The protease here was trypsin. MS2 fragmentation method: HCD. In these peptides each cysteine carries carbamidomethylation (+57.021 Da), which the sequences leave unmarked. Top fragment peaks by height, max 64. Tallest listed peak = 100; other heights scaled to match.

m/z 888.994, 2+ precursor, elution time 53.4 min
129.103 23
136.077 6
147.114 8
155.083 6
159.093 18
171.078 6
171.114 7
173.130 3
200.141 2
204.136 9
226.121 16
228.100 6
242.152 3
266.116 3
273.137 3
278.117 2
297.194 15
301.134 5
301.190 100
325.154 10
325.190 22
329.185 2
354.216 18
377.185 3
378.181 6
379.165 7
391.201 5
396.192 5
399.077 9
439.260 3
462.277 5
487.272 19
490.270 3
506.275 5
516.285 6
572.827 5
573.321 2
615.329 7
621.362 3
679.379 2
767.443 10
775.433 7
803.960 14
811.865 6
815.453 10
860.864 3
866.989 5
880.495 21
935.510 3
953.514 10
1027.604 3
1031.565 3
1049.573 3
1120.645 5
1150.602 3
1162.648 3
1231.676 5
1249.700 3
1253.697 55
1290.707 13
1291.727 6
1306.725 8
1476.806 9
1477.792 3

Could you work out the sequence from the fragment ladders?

A precursor at m/z 888.994 with charge 2+ means a neutral mass of 1775.973 Da.

The y ladder begins at 19.018 (water plus a proton) and is read from the C-terminus:
y1 147.114: +128.096 = K
y2 204.136: +57.022 = G
y3 301.190: +97.054 = P
y4 487.272: +186.082 = W
y5 615.329: +128.057 = Q
y7 815.453: +200.124 = a mass that would fit L/I + S, or T + V
y9 1027.604: +212.151 = a mass that would fit L/I + V
y11 1253.697: +226.093 = a mass that would fit E + P
Remainder from the last y ion to MH+: 523.28 = an unassigned stretch

b ladder from the N-terminus, baseline proton = 1.007:
b1 171.078: +170.071 = Q with the terminal +42.01
b2 228.100: +57.022 = G
b3 325.154: +97.054 = P
b4 396.192: +71.038 = A
b? 1049.573: +653.381 = an unassigned stretch
b? 1162.648: +113.075 = L/I
b? 1290.707: +128.059 = Q
b? 1476.806: +186.099 = W
Delta mass, final b ion to full peptide (MH+ minus water): 282.16 = an unassigned stretch

Between the cleavages of b 396.192 and y 1253.697, by the precursor mass: 128.10 = K
Between the cleavages of b 1049.573 and y 815.453, by the precursor mass: 87.04 = S

Combined: [+42.0106]-QGPAK{226.093}{212.151}SLQWPGK. These steps give only the mass of each gap. Read L as L or I.

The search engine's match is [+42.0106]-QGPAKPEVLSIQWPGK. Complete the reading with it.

PE accounts for the 226.093 gap (calc. 226.095).
VL accounts for the 212.151 gap (calc. 212.152).
Whole peptide: calculated 1775.957 Da, measured 1775.973.

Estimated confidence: 99%
Peaks accounted for:
- y1-H2O, 129.103
- y1, 147.114
- internal GP, 155.083
- Imm-W, 159.093
- b1, 171.078
- internal AK, 200.141
- y2, 204.136
- internal GPA, 226.121
- b2, 228.100
- internal IQ, 242.152
- internal PAK, 297.194
- y3, 301.190
- b3, 325.154
- internal SIQ, 329.185
- internal GPAK, 354.216
- b4-H2O, 378.181
- b4-NH3, 379.165
- b4, 396.192
- internal PEVL, 439.260
- y4, 487.272
- b5-H2O, 506.275
- b10-H2O^2+, 516.285
- b11-H2O^2+, 572.827
- b11-NH3^2+, 573.321
- y5, 615.329
- y15^2+, 803.960
- y7, 815.453
- y9, 1027.604
- b10-H2O, 1031.565
- b10, 1049.573
- b11, 1162.648
- y11, 1253.697
- b12, 1290.707
- b13, 1476.806